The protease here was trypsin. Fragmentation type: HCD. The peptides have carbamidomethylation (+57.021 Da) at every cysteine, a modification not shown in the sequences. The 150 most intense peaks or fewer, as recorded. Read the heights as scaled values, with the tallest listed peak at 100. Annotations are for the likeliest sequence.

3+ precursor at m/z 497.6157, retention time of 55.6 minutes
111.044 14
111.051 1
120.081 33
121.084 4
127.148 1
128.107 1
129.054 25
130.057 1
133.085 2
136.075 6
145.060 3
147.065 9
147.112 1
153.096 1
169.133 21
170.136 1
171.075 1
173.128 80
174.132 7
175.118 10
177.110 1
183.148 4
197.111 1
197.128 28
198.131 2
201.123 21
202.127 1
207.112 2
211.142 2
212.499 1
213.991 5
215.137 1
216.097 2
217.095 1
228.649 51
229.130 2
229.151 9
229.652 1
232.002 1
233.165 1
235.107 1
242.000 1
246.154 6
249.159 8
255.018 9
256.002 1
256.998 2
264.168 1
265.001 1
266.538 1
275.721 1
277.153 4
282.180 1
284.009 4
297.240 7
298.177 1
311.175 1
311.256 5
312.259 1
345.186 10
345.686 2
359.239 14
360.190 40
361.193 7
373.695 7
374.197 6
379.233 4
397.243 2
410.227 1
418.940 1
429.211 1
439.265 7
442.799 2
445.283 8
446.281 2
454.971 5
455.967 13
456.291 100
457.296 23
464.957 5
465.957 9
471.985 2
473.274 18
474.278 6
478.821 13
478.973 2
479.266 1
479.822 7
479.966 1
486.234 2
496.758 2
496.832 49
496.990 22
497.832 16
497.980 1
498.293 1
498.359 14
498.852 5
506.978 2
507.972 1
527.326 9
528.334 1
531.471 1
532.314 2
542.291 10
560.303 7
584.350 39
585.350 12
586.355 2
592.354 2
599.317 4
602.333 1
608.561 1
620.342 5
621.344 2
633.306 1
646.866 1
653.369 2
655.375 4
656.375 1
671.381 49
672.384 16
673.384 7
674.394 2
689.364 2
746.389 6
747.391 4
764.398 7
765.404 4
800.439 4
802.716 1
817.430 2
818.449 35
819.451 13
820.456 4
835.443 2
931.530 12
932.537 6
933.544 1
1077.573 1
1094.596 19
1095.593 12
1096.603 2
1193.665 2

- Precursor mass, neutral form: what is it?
  From (m/z − 1.00728) × 3 we get 1489.825 Da.

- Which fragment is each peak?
  y1 (175.118), y2 (246.154), y3 (359.239), y4 (456.291), y4 2+ (228.649), y5 (527.326), y5 2+ (264.168), y6 (584.350), y7 (671.381), y8 (818.449), y9 (931.530), y10 (1094.596), y11 (1193.665), b2 (201.123), b3 (298.177), b4 (397.243), b5 (560.303), y2-NH3 (229.130), y4-NH3 (439.265), y7-H2O (653.369), y8-H2O (800.439), y10-NH3 (1077.573), b4-H2O (379.233), b5-H2O (542.291), b6-H2O (655.375), a2 (173.128), a5 (532.314), internal SG (145.060), internal PV-CO (169.133), internal LP-CO (183.148), internal PV (197.128), internal FS-CO (207.112), internal LP (211.142), internal SGA (216.097), internal FS-H2O (217.095), internal FS (235.107), internal YI-CO (249.159), internal YI (277.153), internal APL (282.180), internal PVY (360.190), internal LPVY (473.274), internal PVYIF (620.342), imm. F (120.081), imm. Y (136.075), imm. F M+1 (121.084), internal PV-CO M+1 (170.136), a2 M+1 (174.132), internal PV M+1 (198.131), b2 M+1 (202.127), y4 2+ M+1 (229.151), y4 2+ M+2 (229.652), internal PVY M+1 (361.193), y4 M+1 (457.296), internal LPVY M+1 (474.278), y5 M+1 (528.334), y6 M+1 (585.350), y6 M+2 (586.355), internal PVYIF M+1 (621.344), b6-H2O M+1 (656.375), y7 M+1 (672.384), y7 M+2 (673.384), y8 M+1 (819.451), y8 M+2 (820.456), y9 M+1 (932.537), y9 M+2 (933.544), y10 M+1 (1095.593), y10 M+2 (1096.603)

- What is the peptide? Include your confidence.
  SLPVYIFSGAPLAR
ID confidence: confident
Alternative assignments: none found

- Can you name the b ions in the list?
  b2, b3, b4 and b5.

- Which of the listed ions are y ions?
  y1, y2, y3, y4, y5, y6, y7, y8, y9, y10 and y11.